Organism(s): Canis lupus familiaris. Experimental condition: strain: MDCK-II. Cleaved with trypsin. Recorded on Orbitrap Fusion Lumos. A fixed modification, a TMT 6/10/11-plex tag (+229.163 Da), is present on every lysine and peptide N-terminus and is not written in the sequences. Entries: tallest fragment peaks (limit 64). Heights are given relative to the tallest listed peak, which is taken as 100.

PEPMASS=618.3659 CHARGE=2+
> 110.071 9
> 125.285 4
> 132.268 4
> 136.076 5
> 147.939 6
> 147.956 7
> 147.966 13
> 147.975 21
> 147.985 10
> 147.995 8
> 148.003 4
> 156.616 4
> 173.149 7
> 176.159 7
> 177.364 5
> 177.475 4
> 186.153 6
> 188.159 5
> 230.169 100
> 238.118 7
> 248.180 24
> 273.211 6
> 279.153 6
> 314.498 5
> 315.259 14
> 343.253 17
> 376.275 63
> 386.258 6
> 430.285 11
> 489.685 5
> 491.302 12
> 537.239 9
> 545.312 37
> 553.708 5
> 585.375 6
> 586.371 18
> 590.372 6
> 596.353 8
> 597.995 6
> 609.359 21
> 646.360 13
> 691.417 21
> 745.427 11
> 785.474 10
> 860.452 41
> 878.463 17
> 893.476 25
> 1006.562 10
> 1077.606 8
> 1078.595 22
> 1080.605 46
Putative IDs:
- LSDTVDK 99%
Modified residues: only the fixed ones
Chemical formula: C48[13C]8H96N10[15N]2O18
Calculated monoisotopic mass: 1234.7175 Da
Backbone bonds with an ion: 6 of 6
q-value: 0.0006
Observed mass: 1234.717 Da
Order not shown by the fragments: none
Annotated peaks:
376.275,y1
491.302,y2
590.372,y3
691.417,y4
893.476,y6
343.253,b1
430.285,b2
545.312,b3
646.360,b4
745.427,b5
860.452,b6
315.259,a1
609.359,precursor-H2O^2+
230.169,tag ion